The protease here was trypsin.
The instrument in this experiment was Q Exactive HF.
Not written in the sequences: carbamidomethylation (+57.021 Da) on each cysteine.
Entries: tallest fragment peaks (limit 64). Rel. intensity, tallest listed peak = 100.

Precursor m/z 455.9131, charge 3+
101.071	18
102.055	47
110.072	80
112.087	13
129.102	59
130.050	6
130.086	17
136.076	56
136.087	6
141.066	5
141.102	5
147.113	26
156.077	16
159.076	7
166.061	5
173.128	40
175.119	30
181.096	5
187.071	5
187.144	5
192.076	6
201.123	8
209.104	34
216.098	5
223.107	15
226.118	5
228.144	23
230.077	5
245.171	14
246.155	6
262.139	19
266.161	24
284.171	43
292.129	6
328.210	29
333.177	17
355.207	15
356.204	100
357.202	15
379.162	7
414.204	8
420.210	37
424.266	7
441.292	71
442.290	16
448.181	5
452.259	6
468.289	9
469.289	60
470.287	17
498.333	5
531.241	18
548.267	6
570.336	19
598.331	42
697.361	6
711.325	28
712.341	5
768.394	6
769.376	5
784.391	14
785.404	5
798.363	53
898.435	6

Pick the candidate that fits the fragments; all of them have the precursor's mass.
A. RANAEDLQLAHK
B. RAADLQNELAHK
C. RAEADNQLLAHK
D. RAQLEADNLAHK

(D)

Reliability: very high, 99%
Fragment assignments:
| m/z | ion |
|---|---|
| 101.07 | immonium Q |
| 102.06 | immonium E |
| 110.07 | immonium H |
| 112.09 | immonium R-17 |
| 129.10 | y1-18 |
| 130.09 | y1-17 |
| 147.11 | y1 |
| 228.14 | b2 |
| 266.16 | y2-18 |
| 284.17 | y2 |
| 328.21 | a3 |
| 355.21 | y3 |
| 356.20 | b3 |
| 441.29 | a4 |
| 452.26 | b4-17 |
| 468.29 | y4 |
| 469.29 | b4 |
| 570.34 | a5 |
| 598.33 | b5 |
| 697.36 | y6 |
| 768.39 | y7 |
| 784.39 | b7 |
| 898.44 | b8 |